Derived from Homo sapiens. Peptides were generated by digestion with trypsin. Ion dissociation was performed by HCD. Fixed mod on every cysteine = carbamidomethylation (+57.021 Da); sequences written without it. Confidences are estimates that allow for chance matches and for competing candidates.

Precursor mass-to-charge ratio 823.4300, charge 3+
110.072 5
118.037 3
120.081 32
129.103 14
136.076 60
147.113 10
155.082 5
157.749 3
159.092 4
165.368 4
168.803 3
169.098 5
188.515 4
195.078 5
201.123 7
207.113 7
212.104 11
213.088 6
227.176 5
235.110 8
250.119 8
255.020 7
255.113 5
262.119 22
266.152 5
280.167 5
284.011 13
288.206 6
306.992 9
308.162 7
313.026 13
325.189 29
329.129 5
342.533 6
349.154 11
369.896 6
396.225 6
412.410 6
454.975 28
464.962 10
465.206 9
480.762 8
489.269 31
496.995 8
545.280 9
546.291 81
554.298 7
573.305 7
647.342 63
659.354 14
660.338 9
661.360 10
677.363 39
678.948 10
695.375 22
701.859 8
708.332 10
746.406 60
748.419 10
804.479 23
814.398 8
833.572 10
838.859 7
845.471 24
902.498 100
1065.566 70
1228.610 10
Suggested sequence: NPLKATAPVSFNYYGVVTGPSASK (90%)
Formula: C113H174N28O34 | Theoretical neutral mass: 2467.2747 Da | Precursor error: -2.7 ppm | Explained intensity: 61% | Organism: Homo sapiens | Measured neutral mass: 2467.268 Da | Residues whose order the peaks leave open: N1-P2, K4-Y13, P20-S23
Interpreted peaks:
120.08  imm. F
129.10  y1-H2O+
136.08  imm. Y
147.11  y1+
155.08  GP internal
169.10  AP internal
195.08  b2-NH3+
201.12  VT internal
207.11  SF-CO internal
212.10  b2+
235.11  SF internal
262.12  FN internal
308.16  b3-NH3+
325.19  b3+
349.15  SFN internal
489.27  y5+
546.29  y6+
647.34  y7+
746.41  y8+
845.47  y9+
902.50  y10+
1065.57  y11+